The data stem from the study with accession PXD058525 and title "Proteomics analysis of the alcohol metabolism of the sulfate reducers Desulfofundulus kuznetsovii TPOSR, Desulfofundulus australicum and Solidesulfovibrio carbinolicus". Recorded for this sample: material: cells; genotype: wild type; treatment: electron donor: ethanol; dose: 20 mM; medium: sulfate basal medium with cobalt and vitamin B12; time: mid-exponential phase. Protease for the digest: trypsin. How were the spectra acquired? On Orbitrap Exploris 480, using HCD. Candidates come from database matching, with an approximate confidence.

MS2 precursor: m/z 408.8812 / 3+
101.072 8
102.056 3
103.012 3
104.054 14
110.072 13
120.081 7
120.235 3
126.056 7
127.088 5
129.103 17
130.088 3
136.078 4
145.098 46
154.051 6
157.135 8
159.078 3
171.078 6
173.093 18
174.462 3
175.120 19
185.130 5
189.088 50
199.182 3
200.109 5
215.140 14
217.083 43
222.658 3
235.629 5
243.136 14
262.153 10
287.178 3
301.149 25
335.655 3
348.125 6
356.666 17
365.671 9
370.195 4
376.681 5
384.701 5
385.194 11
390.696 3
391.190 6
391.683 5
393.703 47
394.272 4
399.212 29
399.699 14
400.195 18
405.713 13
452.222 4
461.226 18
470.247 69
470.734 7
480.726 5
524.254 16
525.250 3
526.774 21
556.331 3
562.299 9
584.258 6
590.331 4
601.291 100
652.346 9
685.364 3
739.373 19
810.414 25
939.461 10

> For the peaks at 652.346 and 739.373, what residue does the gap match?
Difference 87.027, in line with serine (S) (residue mass 87.032).

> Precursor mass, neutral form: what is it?
1223.622 Da, calculated as (m/z − 1.00728) × 3.

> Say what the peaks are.
y1 = 175.120, y4 = 524.254, y5 = 652.346, y6 = 739.373, y6++ = 370.195, y7 = 810.414, y7++ = 405.713, y8 = 939.461, y9++ = 526.774, y10++ = 562.299, b2 = 173.093, y8-H2O++ = 461.226, a2 = 145.098, imm(E) = 102.056, imm(Y) = 136.078

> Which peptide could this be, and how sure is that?
TALEASKEGYR [very high]

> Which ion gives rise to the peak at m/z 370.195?
The identity of the m/z 370.195 peak is y6++: the last 6 residues (SKEGYR), charge 2+.

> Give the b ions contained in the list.
b2.